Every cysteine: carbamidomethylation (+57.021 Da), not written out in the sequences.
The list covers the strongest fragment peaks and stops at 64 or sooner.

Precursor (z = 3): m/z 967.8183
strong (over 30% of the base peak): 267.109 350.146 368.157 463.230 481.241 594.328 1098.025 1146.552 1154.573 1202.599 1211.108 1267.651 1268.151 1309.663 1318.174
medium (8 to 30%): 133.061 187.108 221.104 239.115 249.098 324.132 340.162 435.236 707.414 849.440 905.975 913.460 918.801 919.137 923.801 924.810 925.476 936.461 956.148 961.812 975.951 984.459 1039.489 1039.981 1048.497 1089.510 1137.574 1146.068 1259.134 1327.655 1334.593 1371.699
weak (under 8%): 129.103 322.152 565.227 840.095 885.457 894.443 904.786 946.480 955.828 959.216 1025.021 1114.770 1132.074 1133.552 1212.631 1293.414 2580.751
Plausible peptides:
1. [+42.0106]-SHTILLVQPGPRPETRTYSDYESVN (confidence 0.90)
Mods: acetylation on the N-terminus
Monoisotopic mass: 2900.4305 Da
Backbone bonds with an ion: 10 of 24
Peak annotations: 133.061 y1 | 187.108 SV internal | 239.115 a2 | 249.098 b2-H2O | 267.109 b2 | 340.162 a3 | 350.146 b3-H2O | 368.157 b3 | 463.230 b4-H2O | 481.241 b4 | 594.328 b5 | 707.414 b6 | 924.810 y24 3+ | 961.812 parent-H2O 3+ | 975.951 y17-NH3 2+ | 984.459 y17 2+ | 1039.489 y18-H2O 2+ | 1039.981 y18-NH3 2+ | 1048.497 y18 2+ | 1089.510 y19-NH3 2+ | 1098.025 y19 2+ | 1137.574 b20-NH3 2+ | 1154.573 y20 2+ | 1202.599 y21-NH3 2+ | 1211.108 y21 2+ | 1259.134 y22-NH3 2+ | 1267.651 y22 2+ | 1268.151 y22 2+ iso1 | 1309.663 y23-NH3 2+ | 1318.174 y23 2+ | 1334.593 y11

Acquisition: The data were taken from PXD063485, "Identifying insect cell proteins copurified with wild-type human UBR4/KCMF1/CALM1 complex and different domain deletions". Derived from Trichoplusia ni. Experimental condition: strain: High Five cells; material: purified recombinant human UBR4/KCMF1/CALM1 complex with copurified insect proteins; extract: HisTrap affinity and size-exclusion purification. Proteins were digested with Asp-N. Setup: Orbitrap Exploris 480, HCD.